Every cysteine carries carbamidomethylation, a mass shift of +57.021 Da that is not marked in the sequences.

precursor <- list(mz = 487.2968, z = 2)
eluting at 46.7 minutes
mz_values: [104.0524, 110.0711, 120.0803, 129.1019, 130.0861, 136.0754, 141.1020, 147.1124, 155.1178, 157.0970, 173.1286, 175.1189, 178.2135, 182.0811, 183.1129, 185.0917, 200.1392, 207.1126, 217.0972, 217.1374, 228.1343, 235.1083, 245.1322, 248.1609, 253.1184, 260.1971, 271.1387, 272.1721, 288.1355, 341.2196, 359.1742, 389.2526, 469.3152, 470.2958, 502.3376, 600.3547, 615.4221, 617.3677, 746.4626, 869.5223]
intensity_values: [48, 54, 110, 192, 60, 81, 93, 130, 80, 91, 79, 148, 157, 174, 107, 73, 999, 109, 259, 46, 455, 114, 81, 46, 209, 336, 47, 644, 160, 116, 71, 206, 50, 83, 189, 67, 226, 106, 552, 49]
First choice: NIMLLK[+114.0429]K
Probability correct: 0.99
Other contenders: none
Chemical formula: C43H80N12O11S
Precursor neutral mass: 972.579 Da
Ion assignments: {"147.1124": "y1", "389.2526": "y2", "502.3376": "y3", "615.4221": "y4", "746.4626": "y5", "228.1343": "b2", "359.1742": "b3", "129.1019": "y1-H2O", "130.0861": "y1-NH3", "200.1392": "a2", "217.1374": "IM-CO internal", "245.1322": "IM internal", "469.3152": "LLK[+114.0429] internal", "600.3547": "MLLK[+114.0429] internal", "104.0524": "imm M"}

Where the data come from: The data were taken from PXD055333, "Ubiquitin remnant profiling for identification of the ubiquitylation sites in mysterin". The biological source of the sample is Homo sapiens. Sample conditions: strain: HEK293T; material: cells; genotype: mysterin RING finger and ATPase mutant (H4014N/K2426A/K2775A) overexpression; extract: K-ε-GG ubiquitin remnant peptide enrichment. Proteins were subjected to digestion with trypsin. The peptide ions were fragmented by HCD; the mass spectrometer was Orbitrap Fusion Lumos.